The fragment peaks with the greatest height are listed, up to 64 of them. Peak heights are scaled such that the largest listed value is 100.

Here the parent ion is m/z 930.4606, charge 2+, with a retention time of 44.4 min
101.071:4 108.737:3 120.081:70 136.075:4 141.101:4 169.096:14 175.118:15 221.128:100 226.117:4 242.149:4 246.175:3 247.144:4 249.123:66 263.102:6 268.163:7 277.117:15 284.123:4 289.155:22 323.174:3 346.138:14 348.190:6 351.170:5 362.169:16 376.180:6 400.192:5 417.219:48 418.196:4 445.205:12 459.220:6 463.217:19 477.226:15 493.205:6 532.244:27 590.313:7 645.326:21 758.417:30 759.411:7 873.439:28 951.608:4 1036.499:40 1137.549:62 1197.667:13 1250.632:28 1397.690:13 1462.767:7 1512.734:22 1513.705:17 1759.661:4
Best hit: TFVDFLTYDILDQNR
Estimated confidence: 99%
Runners-up: n/a
Precursor mass error: -1.9 ppm; Cleavages seen: 12 of 14; Organism: Homo sapiens; Precursor neutral mass: 1858.907 Da
Assignments:
101.071 4 imm. Q
108.737 3 unassigned
120.081 70 imm. F
136.075 4 imm. Y
141.101 4 unassigned
169.096 14 unassigned
175.118 15 y1
221.128 100 a2
226.117 4 unassigned
242.149 4 unassigned
246.175 3 unassigned
247.144 4 int FV
249.123 66 b2
263.102 6 int DF
268.163 7 unassigned
277.117 15 unassigned
284.123 4 unassigned
289.155 22 unassigned
323.174 3 unassigned
346.138 14 unassigned
348.190 6 b3
351.170 5 unassigned
362.169 16 int FVD
376.180 6 unassigned
400.192 5 y3-NH3
417.219 48 y3
418.196 4 unassigned
445.205 12 b4-H2O
459.220 6 unassigned
463.217 19 b4
477.226 15 unassigned
493.205 6 unassigned
532.244 27 y4
590.313 7 unassigned
645.326 21 y5
758.417 30 y6
759.411 7 unassigned
873.439 28 y7
951.608 4 unassigned
1036.499 40 y8
1137.549 62 y9
1197.667 13 unassigned
1250.632 28 y10
1397.690 13 y11
1462.767 7 unassigned
1512.734 22 y12
1513.705 17 unassigned
1759.661 4 unassigned

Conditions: Source organism: Homo sapiens. Experimental condition: run type: fraction series; strain: HCCLM3; material: cells; health: hepatocellular carcinoma; method: Q Exactive, data-dependent LC-MS/MS. Peptide fragmentation: HCD.